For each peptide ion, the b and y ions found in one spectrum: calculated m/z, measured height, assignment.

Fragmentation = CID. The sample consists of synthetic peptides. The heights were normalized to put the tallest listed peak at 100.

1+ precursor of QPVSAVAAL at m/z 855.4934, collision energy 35
724.399,100 "b8";653.362,55 "b7"
582.325,43 "b6";483.256,9 "b5"
325.187,6 "b3";531.314,5 "y6"
630.382,2 "y7";373.245,2 "y4"
412.219,2 "b4";727.435,2 "y8"
444.282,1 "y5";274.176,1 "y3"

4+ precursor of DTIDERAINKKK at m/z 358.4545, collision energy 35
405.579,100 "y10³⁺";329.542,98 "y8³⁺"
367.884,36 "y9³⁺";217.082,11 "b2"
428.902,7 "b11³⁺";429.288,7 "y7²⁺"
445.193,7 "b4";439.261,4 "y11³⁺"
493.809,2 "y8²⁺";551.322,2 "y9²⁺"
286.527,1 "y7³⁺";147.113,1 "y1"
315.719,1 "y5²⁺";457.733,1 "b8²⁺"
275.208,1 "y2";403.303,1 "y3"
517.346,1 "y4";259.176,1 "y4²⁺"
401.190,1 "b7²⁺";202.155,1 "y3²⁺"
386.203,1 "b10³⁺";173.120,1 "y4³⁺"
135.106,1 "y3³⁺";138.108,1 "y2²⁺"
857.568,1 "y7";658.388,1 "y11²⁺"
574.235,1 "b5";701.467,1 "y6"
630.430,1 "y5";578.801,1 "b10²⁺"

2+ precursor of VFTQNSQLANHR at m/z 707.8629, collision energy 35
584.794,100 "y10²⁺";497.258,45 "y4"
426.221,38 "y3";939.476,37 "y8"
658.329,32 "y11²⁺";825.433,32 "y7"
610.342,31 "y5";738.401,21 "y6"
1168.582,17 "y10";534.271,16 "y9²⁺"
312.178,14 "y2";677.325,12 "b6"
1067.534,11 "y9";1240.607,10 "b11"
247.144,6 "b2";989.505,6 "b9"
470.241,5 "y8²⁺";918.468,5 "b8"
805.384,5 "b7";348.192,4 "b3"
590.293,4 "b5";1103.548,3 "b10"
620.807,3 "b11²⁺";476.250,2 "b4"
413.220,2 "y7²⁺";1315.650,1 "y11"

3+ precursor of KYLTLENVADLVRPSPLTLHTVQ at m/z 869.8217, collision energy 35
788.446,100 "y14²⁺";1240.181,55 "y22²⁺"
1062.607,48 "b19²⁺";1158.650,47 "y21²⁺"
1102.108,31 "y20²⁺";1131.136,30 "b20²⁺"
730.933,27 "y13²⁺";995.042,24 "y18²⁺"
995.552,24 "y9";806.956,17 "b14²⁺"
1051.584,17 "y19²⁺";1147.599,16 "b10"
1092.605,15 "y10";1006.065,15 "b18²⁺"
758.430,12 "b13²⁺";1231.194,12 "b22²⁺"
930.521,10 "y17²⁺";955.541,10 "b17²⁺"
1181.660,9 "b21²⁺";823.965,9 "y15²⁺"
748.424,9 "b6";619.381,6 "b5"
484.251,6 "y4";961.535,5 "b8"
624.857,4 "y11²⁺";1032.572,4 "b9"
908.520,3 "y8";405.250,3 "b3"
1359.752,3 "b12";292.166,3 "b2"
1248.706,2 "y11";506.297,2 "b4"
597.336,2 "y5";811.467,2 "y7"
698.383,2 "y6";347.193,2 "y3"
1460.858,1 "y13";630.845,1 "b11²⁺"
674.391,1 "y12²⁺";406.237,1 "y7²⁺"
680.380,1 "b12²⁺";1515.853,1 "b13"
1260.683,1 "b11";1646.922,1 "y15"
498.280,1 "y9²⁺";574.303,1 "b10²⁺"
873.499,1 "y16²⁺";1575.885,1 "y14"
516.790,1 "b9²⁺";862.467,1 "b7"
431.737,1 "b7²⁺";546.806,1 "y10²⁺"
1347.774,1 "y12";246.145,1 "y2"
1860.034,1 "y17";299.171,1 "y5²⁺"
1699.938,1 "b15";481.271,1 "b8²⁺"
1612.906,1 "b14";310.194,1 "b5²⁺"
349.695,1 "y6²⁺"

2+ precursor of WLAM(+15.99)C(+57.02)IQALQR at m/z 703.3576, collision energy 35
1106.545,100 "y9";615.357,64 "y5"
553.776,62 "y9²⁺";487.299,55 "y4"
888.472,47 "y7";1035.507,44 "y8"
728.441,26 "y6";416.262,26 "y3"
791.358,23 "b6";518.243,22 "b4"
518.257,22 "y8²⁺";919.416,21 "b7"
300.171,21 "b2";303.178,20 "y2"
1103.538,17 "b9";371.208,15 "b3"
990.454,13 "b8";1231.596,12 "b10"
610.318,11 "y10²⁺";678.274,7 "b5"
1219.629,4 "y10";444.740,2 "y7²⁺"
308.182,1 "y5²⁺"